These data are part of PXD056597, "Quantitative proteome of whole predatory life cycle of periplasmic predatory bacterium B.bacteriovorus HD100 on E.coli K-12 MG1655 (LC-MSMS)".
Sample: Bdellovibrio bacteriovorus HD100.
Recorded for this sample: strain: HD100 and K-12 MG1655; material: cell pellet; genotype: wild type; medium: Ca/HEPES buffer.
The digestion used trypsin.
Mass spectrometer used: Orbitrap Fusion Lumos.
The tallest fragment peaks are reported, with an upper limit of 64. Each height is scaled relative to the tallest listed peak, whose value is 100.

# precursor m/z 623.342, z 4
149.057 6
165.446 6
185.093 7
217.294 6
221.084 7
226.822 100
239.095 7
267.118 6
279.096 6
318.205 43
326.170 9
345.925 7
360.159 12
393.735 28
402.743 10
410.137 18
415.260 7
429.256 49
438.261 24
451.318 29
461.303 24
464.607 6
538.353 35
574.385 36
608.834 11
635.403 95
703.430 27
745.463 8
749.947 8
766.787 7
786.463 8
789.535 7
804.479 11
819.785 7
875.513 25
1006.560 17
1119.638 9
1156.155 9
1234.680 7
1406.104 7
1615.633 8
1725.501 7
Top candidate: [TMTpro]-GVLETAMLDVMYDIPSK[TMTpro], 99%
Formula: C99[13C]14H186N20[15N]4O33S2; Bond coverage: 10 of 16; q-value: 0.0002; Precursor neutral mass: 2489.339 Da
Fragment ions:
- int(PS), 185.093
- int(YD), 279.096
- y3++, 318.205
- int(DIP), 326.170
- int(MLD), 360.159
- int(MYD), 410.137
- y1, 451.318
- b2, 461.303
- y2, 538.353
- b3, 574.385
- y3, 635.403
- b4, 703.430
- b5-H2O, 786.463
- b5, 804.479
- b6, 875.513
- b7, 1006.560
- b8, 1119.638